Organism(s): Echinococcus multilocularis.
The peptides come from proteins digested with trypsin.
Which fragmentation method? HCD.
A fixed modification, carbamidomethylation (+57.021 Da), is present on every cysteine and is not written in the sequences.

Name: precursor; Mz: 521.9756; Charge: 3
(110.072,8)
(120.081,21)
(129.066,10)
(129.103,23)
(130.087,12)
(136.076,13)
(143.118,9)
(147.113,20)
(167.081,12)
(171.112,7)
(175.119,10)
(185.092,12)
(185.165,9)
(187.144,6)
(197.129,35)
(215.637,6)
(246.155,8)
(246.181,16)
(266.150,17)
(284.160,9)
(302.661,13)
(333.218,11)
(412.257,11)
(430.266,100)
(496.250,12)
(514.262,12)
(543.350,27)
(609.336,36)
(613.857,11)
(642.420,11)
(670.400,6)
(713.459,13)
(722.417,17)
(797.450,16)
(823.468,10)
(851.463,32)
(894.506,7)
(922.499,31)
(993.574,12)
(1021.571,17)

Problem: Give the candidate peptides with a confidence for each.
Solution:
1. [Gln->pyro-Glu]-QILDRLEAVIPSVK (99%)

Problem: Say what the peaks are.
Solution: 129.103 (y1-H2O) | 130.087 (y1-NH3) | 143.118 (internal AV-CO) | 147.113 (y1) | 167.081 (internal PS-H2O) | 171.112 (internal AV) | 185.092 (internal PS) | 197.129 (a2) | 215.637 (y4++) | 246.181 (y2) | 266.150 (internal PSV-H2O) | 284.160 (internal PSV) | 333.218 (y3) | 412.257 (y4-H2O) | 430.266 (y4) | 514.262 (internal DRLE) | 543.350 (y5) | 609.336 (b5) | 613.857 (y11++) | 642.420 (y6) | 670.400 (y12++) | 713.459 (y7) | 722.417 (b6) | 823.468 (a7) | 851.463 (b7) | 894.506 (a8) | 922.499 (b8) | 993.574 (a9) | 1021.571 (b9)

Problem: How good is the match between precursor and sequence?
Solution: Calculation gives m/z 521.9750, hence an error of +1.1 ppm.